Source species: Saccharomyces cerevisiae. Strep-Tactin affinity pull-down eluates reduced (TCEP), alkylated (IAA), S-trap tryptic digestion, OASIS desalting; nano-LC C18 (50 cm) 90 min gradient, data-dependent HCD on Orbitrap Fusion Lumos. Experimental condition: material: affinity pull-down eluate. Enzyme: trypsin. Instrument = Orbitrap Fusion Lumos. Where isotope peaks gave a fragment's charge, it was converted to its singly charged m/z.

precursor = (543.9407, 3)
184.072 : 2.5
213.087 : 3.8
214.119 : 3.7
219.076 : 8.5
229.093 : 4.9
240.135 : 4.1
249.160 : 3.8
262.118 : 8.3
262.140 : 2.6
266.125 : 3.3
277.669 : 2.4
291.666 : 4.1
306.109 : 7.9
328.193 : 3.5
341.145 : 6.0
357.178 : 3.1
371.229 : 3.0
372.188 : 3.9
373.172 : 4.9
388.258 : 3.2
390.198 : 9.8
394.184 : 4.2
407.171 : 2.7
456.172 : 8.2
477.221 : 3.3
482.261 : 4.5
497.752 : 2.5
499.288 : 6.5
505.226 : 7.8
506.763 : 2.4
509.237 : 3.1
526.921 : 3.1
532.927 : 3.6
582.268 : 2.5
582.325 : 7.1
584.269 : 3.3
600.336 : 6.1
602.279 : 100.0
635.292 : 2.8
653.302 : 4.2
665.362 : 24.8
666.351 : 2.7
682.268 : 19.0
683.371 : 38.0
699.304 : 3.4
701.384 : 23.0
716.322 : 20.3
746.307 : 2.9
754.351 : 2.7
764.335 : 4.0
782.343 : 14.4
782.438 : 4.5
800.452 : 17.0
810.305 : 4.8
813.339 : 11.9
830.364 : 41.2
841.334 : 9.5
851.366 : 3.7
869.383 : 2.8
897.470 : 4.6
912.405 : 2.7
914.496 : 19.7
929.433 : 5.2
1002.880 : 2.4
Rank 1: KELQTTVNNPDQDK
Est. probability: 99%
Could also be: none close
Formula: C67H112N20O27
Calculated mass: 1628.8006 Da
Explained intensity: 69%
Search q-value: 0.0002
Protein's organism: Saccharomyces cerevisiae
Precursor neutral mass: 1628.800 Da
Order not fixed by the main ion series: K1-L3, D13-K14
Assigned peaks: y2 (262.140) | y3 (390.198) | y4 (505.226) | y5 (602.279) | y6 (716.322) | y7 (830.364) | y8 (929.433) | b3 (371.229) | b4 (499.288) | b5 (600.336) | b6 (701.384) | b7 (800.452) | b8 (914.496) | y3-H2O (372.188) | y3-NH3 (373.172) | y5-H2O (584.269) | y7-NH3 (813.339) | y7-NH3(2+) (407.171) | y8-NH3 (912.405) | b2-H2O (240.135) | b4-NH3 (482.261) | b5-H2O (582.325) | b5-H2O(2+) (291.666) | b6-H2O (683.371) | b7-H2O (782.438) | b8-NH3 (897.470) | internal-PD (213.087) | internal-VN (214.119) | internal-NN (229.093) | internal-PDQ (341.145) | internal-PDQD (456.172)